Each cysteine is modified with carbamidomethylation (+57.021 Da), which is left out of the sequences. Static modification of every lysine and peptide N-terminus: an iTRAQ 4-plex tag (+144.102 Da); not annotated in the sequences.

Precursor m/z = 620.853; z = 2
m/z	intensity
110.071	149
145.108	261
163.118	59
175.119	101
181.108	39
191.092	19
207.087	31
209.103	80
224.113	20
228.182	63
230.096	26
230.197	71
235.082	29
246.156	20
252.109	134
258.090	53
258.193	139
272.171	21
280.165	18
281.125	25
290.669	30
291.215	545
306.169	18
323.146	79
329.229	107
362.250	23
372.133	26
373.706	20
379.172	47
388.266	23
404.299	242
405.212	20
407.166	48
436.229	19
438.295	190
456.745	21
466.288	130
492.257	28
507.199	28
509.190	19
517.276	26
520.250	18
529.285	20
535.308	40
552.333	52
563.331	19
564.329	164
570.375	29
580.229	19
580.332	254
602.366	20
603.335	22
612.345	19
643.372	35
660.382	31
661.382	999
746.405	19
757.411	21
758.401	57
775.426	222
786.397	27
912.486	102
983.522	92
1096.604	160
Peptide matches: {"LAHNPCIK": "probable, 90%"}
Modifications: only the fixed ones
Elemental formula: C49[13C]6H93N15[15N]2O13S
Monoisotopic mass: 1239.7001 Da
Protein: GLIPR1-like protein 1 (Glipr1l1, Q9DAG6)
Order not fixed by the main ion series: none
Ions assigned:
| m/z | ion |
|---|---|
| 110.071 | immonium H |
| 145.108 | intact tag |
| 181.108 | int AH-CO |
| 209.103 | int AH |
| 224.113 | int HN-CO |
| 230.096 | int PC-CO |
| 230.197 | a1+ |
| 252.109 | int HN |
| 258.090 | int PC |
| 258.193 | b1+ |
| 290.669 | b4++ |
| 291.215 | y1+ |
| 323.146 | int AHN |
| 329.229 | b2+ |
| 372.133 | int NPC |
| 404.299 | y2+ |
| 438.295 | a3+ |
| 456.745 | y6++ |
| 466.288 | b3+ |
| 509.190 | int HNPC |
| 552.333 | a4+ |
| 564.329 | y3+ |
| 580.332 | b4+ |
| 612.345 | precursor-NH3++ |
| 643.372 | y4-H2O+ |
| 661.382 | y4+ |
| 758.401 | y5-NH3+ |
| 775.426 | y5+ |
| 912.486 | y6+ |
| 983.522 | y7+ |

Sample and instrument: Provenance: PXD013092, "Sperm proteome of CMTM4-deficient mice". The sample is from Mus musculus. Sample conditions: material: sperm; itraq mix: Cmtm4 knockout and wild type. The protein sample was treated with trypsin for digestion. Note that the instrument was Q Exactive.